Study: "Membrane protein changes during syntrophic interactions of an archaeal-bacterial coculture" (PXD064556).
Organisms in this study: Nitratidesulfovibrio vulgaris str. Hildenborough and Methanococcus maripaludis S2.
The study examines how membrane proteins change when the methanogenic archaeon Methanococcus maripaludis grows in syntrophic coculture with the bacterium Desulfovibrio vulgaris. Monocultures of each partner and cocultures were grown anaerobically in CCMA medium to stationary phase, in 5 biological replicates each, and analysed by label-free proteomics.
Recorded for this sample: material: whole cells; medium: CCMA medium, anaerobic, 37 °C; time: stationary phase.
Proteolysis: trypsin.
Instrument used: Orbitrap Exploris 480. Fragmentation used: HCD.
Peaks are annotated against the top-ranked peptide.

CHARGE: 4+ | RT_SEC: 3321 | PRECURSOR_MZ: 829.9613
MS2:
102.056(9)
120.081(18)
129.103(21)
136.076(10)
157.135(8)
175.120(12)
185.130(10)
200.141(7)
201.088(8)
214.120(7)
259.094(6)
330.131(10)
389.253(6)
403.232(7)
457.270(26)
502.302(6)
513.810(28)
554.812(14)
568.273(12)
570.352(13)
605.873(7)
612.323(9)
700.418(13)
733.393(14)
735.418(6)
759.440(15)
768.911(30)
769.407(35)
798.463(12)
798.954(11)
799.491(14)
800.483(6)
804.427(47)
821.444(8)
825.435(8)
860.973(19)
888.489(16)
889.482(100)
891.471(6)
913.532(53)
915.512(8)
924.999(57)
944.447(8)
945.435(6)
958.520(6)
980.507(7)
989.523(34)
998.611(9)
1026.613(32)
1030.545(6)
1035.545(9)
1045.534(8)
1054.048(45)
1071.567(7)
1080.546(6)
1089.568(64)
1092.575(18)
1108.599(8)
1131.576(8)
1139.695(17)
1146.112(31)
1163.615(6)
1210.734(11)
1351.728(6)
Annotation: 175.120 y1 +R | 389.253 y3 +TL | 1108.599 y9 | 554.812 y9^2 | 612.323 y10^2 +D | 733.393 y12^2 +LE | 768.911 y13^2 +A | 804.427 y14^2 +A | 860.973 y15^2 +L | 889.482 y16^2 +G | 924.999 y17^2 +A | 989.523 y18^2 +E | 1054.048 y19^2 +E | 1089.568 y20^2 +A | 1146.112 y21^2 +L | 700.418 b6 | 799.491 b7 +V | 913.532 b8 +N | 457.270 b8^2 | 1026.613 b9 +I | 513.810 b9^2 | 1139.695 b10 +L | 570.352 b10^2 | 1210.734 b11 +A | 605.873 b11^2 | 798.954 b15^2 | 891.471 y7-NH3 | 980.507 y18-H2O^2 | 1045.534 y19-NH3^2 | 1080.546 y20-H2O^2 | 120.081 b2-NH3^2 | 201.088 int. AE | 214.120 int. VN | 259.094 int. EE | 330.131 int. AEE | 102.056 imm(E) | 769.407 y13^2 iso1
Likeliest peptide: VRLPFSVNILAEEAGLAALEDTVFRSETLR
Confidence: very high
Other contenders: none
Precursor mass error: +10.1 ppm; Backbone bonds with an ion: 17 of 29; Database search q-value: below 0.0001; Protein match: Histidinol-phosphate aminotransferase (hisC, Q72DA0); Species: Nitratidesulfovibrio vulgaris; Measured neutral mass: 3315.816 Da; Order taken from the database: V1-S6, L19-E20, T22-E27, T28-L29
Probably mixed in: AIEEPLRQIASNAGFEGSIVVER/3 at m/z 829.11, with 185.130 b2 | 403.232 y3 | 502.302 y4 | 759.440 y7 | 888.489 y8 | 1092.575 y10 | 1163.615 y11